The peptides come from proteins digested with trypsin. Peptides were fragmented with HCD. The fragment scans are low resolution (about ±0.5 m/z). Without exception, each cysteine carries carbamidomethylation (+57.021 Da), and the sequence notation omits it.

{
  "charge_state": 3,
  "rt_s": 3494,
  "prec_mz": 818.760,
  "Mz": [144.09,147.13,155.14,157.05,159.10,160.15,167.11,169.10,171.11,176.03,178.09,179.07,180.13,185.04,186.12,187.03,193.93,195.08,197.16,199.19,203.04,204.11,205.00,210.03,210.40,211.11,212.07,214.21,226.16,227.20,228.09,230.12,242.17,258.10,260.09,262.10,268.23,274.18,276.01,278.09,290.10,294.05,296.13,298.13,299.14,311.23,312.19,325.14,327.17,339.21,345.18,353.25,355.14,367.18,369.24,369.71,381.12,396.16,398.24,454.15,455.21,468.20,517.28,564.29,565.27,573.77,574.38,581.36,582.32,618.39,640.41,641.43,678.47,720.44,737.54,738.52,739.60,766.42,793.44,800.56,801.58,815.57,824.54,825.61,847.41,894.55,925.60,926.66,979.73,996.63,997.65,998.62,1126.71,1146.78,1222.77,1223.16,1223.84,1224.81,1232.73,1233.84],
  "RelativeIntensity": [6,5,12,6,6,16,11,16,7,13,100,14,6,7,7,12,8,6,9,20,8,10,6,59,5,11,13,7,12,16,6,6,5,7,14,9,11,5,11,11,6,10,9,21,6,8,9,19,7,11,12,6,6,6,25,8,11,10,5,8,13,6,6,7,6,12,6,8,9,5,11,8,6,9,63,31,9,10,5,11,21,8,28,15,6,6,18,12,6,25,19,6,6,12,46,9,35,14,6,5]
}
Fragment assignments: 640.41 [y6]; 737.54 [y7 +P]; 369.24 [y7²⁺]; 824.54 [y8 +S]; 925.60 [y9 +T]; 996.63 [y10 +A]; 1222.77 [y12 +PE]; 226.16 [b3 +GAP]; 325.14 [b4 +V]; 582.32 [b6 +QE]; 766.42 [b8 +SP]; 894.55 [b9 +Q]; 581.36 [b12²⁺ +PGL]; 1232.73 [b13 +A]; 720.44 [y7-NH3]; 564.29 [b6-H2O]; 738.52 [y7+i]; 825.61 [y8+i]; 926.66 [y9+i]; 997.65 [y10+i]; 1233.84 [b13+i]
Rank 1: GAPVQESPQPGLAPEATSPPASPLR, probable
Modifications: none
Chemical formula: C107H172N30O36
Calculated mass: 2453.2551 Da
Explained intensity: 30%
Backbone bonds with an ion: 12 of 24
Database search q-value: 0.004
Neutral mass: 2453.258 Da